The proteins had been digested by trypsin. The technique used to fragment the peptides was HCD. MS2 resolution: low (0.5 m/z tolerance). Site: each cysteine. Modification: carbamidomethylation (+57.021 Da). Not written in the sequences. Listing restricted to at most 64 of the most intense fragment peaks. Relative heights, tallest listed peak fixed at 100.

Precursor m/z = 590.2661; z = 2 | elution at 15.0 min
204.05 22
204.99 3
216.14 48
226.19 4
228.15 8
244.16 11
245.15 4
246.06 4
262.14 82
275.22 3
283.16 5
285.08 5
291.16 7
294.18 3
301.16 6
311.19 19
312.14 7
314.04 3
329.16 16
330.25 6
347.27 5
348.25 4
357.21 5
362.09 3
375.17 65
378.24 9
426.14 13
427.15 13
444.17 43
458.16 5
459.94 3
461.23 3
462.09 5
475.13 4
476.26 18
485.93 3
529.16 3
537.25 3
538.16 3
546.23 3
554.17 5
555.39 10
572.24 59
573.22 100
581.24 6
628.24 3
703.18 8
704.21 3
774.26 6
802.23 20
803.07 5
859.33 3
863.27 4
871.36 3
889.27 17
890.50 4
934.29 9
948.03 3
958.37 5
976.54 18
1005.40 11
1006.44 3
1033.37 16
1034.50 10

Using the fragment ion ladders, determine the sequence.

A precursor at m/z 590.2661 with charge 2+ means a neutral mass of 1178.518 Da.

y ions in order from the C-terminus, measured from water plus a proton (19.018):
y2 204.05: +185.03 = a gap that fits A + N, or G + K/Q (order open)
y3 291.16: +87.11 = S
y4 378.24: +87.08 = S
y 863.27: +485.03 = a stretch that the mass alone does not identify
y 934.29: +71.02 = A
y 1005.40: +71.11 = A
Taking the last y ion from MH+ leaves 174.12 = tentatively S + S

b series, read from the N-terminus, beginning at a proton (1.007):
b 246.06: +245.05 = a gap that fits M + N (order open)
b 703.18: +457.12 = a stretch that the mass alone does not identify
b 802.23: +99.05 = V
b 889.27: +87.04 = S
b 976.54: +87.27 = S
b 1033.37: +56.83 = G
Last b -> MH+ - H2O (whole peptide): 128.14 = K/Q

Joining the ladders at b 703.18 and y 863.27: 385.92 = a stretch that the mass alone does not identify

Combined: [174.12]AA[385.92]VSSG(K/Q). These steps give only the mass of each gap.

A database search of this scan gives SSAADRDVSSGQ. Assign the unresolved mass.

- SS: calculated 174.064, observed 174.12
- DRD: calculated 386.155, observed 385.92
The peptide's calculated mass is 1178.516 Da.

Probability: 0.99
Identified fragments:
- 204.05: y2
- 291.16: y3
- 378.24: y4
- 375.17: y7 2+
- 863.27: y8
- 934.29: y9
- 1005.40: y10
- 246.06: b3
- 703.18: b7
- 802.23: b8
- 889.27: b9
- 976.54: b10
- 1033.37: b11
- 228.15: b3-H2O
- 871.36: b9-H2O
- 958.37: b10-H2O
- 774.26: a8
- 581.24: p-H2O 2+
- 704.21: b7 isotope
- 803.07: b8 isotope
- 1006.44: y10 isotope
- 1034.50: b11 isotope